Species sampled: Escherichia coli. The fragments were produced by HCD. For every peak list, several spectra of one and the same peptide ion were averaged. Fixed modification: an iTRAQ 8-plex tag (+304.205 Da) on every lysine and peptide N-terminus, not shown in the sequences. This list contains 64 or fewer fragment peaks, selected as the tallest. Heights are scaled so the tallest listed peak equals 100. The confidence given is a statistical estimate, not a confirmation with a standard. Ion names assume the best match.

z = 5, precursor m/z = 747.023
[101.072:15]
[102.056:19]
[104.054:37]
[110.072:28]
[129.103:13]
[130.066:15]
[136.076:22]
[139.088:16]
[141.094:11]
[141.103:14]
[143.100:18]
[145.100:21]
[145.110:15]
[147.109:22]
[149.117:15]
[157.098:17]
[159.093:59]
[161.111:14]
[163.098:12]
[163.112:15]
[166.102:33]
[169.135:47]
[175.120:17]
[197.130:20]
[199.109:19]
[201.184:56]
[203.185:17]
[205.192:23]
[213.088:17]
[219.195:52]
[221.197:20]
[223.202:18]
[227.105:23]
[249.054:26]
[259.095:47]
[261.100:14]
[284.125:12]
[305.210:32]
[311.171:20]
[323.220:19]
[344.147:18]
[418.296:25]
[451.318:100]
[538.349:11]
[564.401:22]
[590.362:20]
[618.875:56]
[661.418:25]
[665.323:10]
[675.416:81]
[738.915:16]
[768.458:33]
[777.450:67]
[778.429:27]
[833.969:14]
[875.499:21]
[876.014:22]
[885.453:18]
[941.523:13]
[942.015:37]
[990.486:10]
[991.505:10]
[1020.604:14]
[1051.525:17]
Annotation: y1 451.318, b7^2 675.416, y11^2 777.450, immonium W 159.093, b6^2 618.875, b11^2 942.015, immonium M 104.054, b8^2 768.458, intact tag 305.210, immonium H 110.072, b1 418.296, y2 564.401, y13^2 13C 876.014, y13^2 875.499, b5^2 590.362, immonium E 102.056, internal-N[Deamidated]DL 344.147, y6 1020.604, b9^2 833.969
Sequence: LKAEEGIWMTDVPVPELGHN[Deamidated]DLLIK (0.99)
Modifications: deamidation on N20; Molecular formula: C149[13C]21H276N39[15N]3O48S; Calculated mass: 3730.0783 Da; Cleavages seen: 12 of 24; Protein's organism: Escherichia coli